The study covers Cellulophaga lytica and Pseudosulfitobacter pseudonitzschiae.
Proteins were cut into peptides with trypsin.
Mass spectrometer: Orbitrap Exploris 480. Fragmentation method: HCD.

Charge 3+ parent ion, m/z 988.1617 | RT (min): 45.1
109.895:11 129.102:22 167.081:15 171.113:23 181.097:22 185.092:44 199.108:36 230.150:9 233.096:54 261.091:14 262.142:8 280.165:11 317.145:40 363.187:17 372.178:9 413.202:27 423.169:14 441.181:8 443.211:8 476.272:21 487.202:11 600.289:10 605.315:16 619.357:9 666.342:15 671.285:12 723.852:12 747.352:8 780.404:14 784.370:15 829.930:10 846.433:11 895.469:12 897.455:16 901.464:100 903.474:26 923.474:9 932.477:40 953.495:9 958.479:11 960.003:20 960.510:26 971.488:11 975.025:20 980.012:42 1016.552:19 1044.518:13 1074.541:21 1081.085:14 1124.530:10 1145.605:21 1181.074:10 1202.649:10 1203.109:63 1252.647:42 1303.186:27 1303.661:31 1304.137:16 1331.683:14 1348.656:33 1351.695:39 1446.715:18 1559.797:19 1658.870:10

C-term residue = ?
Lysine, K.

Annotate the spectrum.
262.142 y2; 363.187 y3; 476.272 y4; 605.315 y5; 960.510 y8; 1074.541 y9; 1202.649 y10; 1331.683 y11; 666.342 y11(2+); 1446.715 y12; 723.852 y12(2+); 1559.797 y13; 780.404 y13(2+); 1658.870 y14; 829.930 y14(2+); 903.474 y15(2+); 960.003 y16(2+); 1016.552 y17(2+); 1081.085 y18(2+); 1145.605 y19(2+); 1203.109 y20(2+); 1252.647 y21(2+); 1303.186 y22(2+); 1351.695 y23(2+); 901.464 y23(3+); 261.091 b2; 129.102 y1-H2O; 441.181 b4-H2O; 233.096 a2; 171.113 internal-PT-CO; 181.097 internal-PT-H2O; 199.108 internal-PT; 372.178 internal-EEL; 413.202 internal-PTVD; 487.202 internal-DEEL; 671.285 internal-PTVDEE

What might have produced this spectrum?
1) EMPTVDEELLFVIDEKNNQIELTDK - 99%